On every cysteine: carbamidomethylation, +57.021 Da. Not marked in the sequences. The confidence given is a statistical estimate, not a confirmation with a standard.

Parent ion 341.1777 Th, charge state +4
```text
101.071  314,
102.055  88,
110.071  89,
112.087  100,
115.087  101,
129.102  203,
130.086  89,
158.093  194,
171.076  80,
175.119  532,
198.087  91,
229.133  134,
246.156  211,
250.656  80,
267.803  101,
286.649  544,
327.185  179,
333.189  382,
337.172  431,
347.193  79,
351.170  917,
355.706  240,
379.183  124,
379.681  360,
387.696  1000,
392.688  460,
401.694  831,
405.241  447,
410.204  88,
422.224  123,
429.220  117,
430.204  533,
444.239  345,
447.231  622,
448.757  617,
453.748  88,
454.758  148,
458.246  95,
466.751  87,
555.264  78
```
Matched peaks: y1 (175.119); y2 (246.156); y3 (333.189); y4 (447.231); b4^2+ (229.133); b5^2+ (286.649); b6^2+ (351.170); b7^2+ (401.694); y1-17 (158.093); y4-18 (429.220); y4-17 (430.204); b5-17 (555.264); b7-18^2+ (392.688); Imm-E (102.055); Imm-R-17 (112.087)
Best match: RGSRDETINSAR
How sure: 99%
PTMs: none; Error: +0.7 ppm; Bond coverage: 8 of 11; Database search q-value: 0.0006; Protein match: 36 kDa antigen (HP_1488, P94851); Position in protein: 105-116; Observed mass: 1360.682 Da; Residues the ladder does not order: R1-R4

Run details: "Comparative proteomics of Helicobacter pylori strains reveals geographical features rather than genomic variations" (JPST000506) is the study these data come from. Sample conditions: organism: Helicobacter pylori. Digestion protease: trypsin.